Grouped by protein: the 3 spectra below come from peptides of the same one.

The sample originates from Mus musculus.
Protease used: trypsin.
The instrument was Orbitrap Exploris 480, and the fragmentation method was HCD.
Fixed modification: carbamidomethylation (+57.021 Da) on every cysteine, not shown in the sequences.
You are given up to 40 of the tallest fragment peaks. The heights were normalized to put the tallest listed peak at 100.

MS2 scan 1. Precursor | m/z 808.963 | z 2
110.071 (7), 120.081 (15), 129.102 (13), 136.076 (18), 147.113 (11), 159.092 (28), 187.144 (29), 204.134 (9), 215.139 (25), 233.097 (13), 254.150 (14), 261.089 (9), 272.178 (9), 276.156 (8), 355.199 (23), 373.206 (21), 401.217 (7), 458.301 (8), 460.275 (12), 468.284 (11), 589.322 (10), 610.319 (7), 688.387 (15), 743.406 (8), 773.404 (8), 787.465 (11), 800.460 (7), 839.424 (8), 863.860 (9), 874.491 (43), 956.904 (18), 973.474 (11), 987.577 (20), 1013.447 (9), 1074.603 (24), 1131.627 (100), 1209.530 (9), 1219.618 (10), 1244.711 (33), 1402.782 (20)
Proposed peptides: {"LTGTLGSLSVVEAIEK": 0.99}
Labelled peaks:
y1 147.113
y2 276.156
y4 460.275
y5 589.322
y6 688.387
y7 787.465
y8 874.491
y9 987.577
y10 1074.603
y11 1131.627
y12 1244.711
y14 1402.782
b2 215.139
b4 373.206
y1-H2O 129.102
y15-H2O(2+) 743.406
b3-H2O 254.150
b4-H2O 355.199
b5-H2O 468.284
a2 187.144

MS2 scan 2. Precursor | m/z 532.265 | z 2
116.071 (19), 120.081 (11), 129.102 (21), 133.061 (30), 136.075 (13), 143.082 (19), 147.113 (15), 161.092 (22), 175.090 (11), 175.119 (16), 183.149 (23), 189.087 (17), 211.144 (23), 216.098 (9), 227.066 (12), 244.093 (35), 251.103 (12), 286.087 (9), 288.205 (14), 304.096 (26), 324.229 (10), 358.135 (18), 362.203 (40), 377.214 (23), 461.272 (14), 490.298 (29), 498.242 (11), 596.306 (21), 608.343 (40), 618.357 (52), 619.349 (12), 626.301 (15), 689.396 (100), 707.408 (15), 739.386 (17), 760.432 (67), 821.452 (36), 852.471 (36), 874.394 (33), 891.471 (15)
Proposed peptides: {"GDMAAQITTR": 0.99}
Labelled peaks:
y1 175.119
y3 377.214
y4 490.298
y5 618.357
y6 689.396
y7 760.432
y8 891.471
b3 304.096
b3-H2O 286.087

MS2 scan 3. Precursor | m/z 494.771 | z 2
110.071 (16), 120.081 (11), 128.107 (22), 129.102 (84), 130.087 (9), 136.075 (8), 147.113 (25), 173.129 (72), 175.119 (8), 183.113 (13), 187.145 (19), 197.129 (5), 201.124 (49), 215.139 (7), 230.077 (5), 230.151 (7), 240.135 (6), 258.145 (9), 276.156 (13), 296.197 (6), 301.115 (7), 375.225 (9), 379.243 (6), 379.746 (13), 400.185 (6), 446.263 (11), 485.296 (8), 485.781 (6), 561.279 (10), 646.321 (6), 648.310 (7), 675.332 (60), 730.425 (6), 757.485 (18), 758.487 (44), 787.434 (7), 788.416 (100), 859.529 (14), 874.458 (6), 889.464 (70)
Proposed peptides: {"VTLNDAVEK": 0.99}
Labelled peaks:
y1 147.113
y2 276.156
y3 375.225
y4 446.263
y6 675.332
y7 788.416
y8 889.464
b2 201.124
y1-H2O 129.102
y1-NH3 130.087
y2-H2O 258.145
b2-H2O 183.113
b3-H2O 296.197
a2 173.129
int TL-CO 187.145
int TL-H2O 197.129
int TL 215.139
int ND 230.077
int NDA 301.115
int NDAV 400.185

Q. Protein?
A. Microtubule-actin cross-linking factor 1, isoforms 1/2/3/4 (Macf1, Q9QXZ0).